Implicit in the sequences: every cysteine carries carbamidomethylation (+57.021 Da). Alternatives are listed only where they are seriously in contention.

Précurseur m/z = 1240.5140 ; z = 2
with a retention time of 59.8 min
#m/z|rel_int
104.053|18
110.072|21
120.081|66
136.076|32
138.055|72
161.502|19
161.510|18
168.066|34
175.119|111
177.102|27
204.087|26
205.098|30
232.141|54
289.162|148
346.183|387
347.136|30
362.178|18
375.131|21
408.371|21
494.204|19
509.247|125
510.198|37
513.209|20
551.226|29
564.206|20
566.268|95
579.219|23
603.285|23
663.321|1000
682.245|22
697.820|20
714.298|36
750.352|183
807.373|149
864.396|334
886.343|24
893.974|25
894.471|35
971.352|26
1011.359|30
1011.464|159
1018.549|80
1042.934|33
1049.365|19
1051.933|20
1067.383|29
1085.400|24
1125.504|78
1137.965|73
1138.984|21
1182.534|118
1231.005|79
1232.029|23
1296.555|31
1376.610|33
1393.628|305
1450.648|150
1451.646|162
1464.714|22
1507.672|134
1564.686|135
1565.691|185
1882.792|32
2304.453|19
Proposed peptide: [Acetyl]-FGDGYNGYGGGPGGGNFGGSPGYGGGR (firm, 99%)
Mods: acetylation on the N-terminus
Molecular formula: C108H142N32O37
Calculated monoisotopic mass: 2479.0214 Da
Precursor mass error: -3.2 ppm
Matched intensity: 78%
Cleavages seen: 17 of 26
Neutral mass: 2479.013 Da
Peaks accounted for: 175.12 is y1, 232.14 is y2, 289.16 is y3, 346.18 is y4, 509.25 is y5, 566.27 is y6, 663.32 is y7, 750.35 is y8, 807.37 is y9, 864.40 is y10, 1011.46 is y11, 1125.50 is y12, 1182.53 is y13, 1393.63 is y16, 1450.65 is y17, 1507.67 is y18, 1564.69 is y19, 1376.61 is y16-NH3, 564.21 is b5-H2O, 177.10 is internal FG-CO, 205.10 is internal FG, 120.08 is Imm-F, 136.08 is Imm-Y, 1451.65 is y17 M+1, 1565.69 is y19 M+1

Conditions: Sample source (organism): Homo sapiens. Fragmentation technique: HCD.